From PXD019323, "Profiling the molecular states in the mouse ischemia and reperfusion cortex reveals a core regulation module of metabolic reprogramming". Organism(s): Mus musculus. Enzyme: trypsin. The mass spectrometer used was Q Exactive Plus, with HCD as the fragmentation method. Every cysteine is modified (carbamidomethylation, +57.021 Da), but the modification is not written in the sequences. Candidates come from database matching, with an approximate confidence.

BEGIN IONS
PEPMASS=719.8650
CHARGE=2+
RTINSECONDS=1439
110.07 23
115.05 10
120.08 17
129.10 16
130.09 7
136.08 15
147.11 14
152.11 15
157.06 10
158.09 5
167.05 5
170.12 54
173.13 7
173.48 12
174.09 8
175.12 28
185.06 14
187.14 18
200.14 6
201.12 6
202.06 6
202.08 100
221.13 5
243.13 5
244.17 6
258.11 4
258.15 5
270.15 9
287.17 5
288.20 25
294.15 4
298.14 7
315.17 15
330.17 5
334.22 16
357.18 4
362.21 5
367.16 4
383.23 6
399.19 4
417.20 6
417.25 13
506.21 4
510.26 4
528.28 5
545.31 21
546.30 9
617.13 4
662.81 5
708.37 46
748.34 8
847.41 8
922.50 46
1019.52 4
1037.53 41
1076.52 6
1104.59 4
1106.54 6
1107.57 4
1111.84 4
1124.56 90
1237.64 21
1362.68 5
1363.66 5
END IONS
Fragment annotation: 175.12 is y1 +R | 288.20 is y2 +L | 417.25 is y3 +E | 545.31 is y4 +Q | 708.37 is y5 +Y | 922.50 is y6 +K(hib) | 1037.53 is y7 +D | 1124.56 is y8 +S | 1237.64 is y9 +L | 202.08 is b2 +SN | 315.17 is b3 +L | 158.09 is y1-NH3 | 528.28 is y4-NH3 | 1019.52 is y7-H2O | 510.26 is y7-H2O++ | 1106.54 is y8-H2O | 185.06 is b2-NH3 | 298.14 is b3-NH3 | 357.18 is b6-H2O++ | 174.09 is a2 | 287.17 is a3 | 173.13 is internal LS-CO | 201.12 is internal LS | 243.13 is internal EL | 330.17 is internal DK(hib) | 136.08 is immonium Y
Proposed peptide: SNLSDK(hib)YQELR
Confidence: very likely
Modifications: hydroxyisobutyrylation on K6 | Molecular formula: C61H99N17O23 | Monoisotopic mass: 1437.7100 Da | Explained intensity: 61% | From protein: Vacuolar protein sorting-associated protein 37C (Vps37c, Q8R105) | Protein's organism: Mus musculus | Neutral mass: 1437.715 Da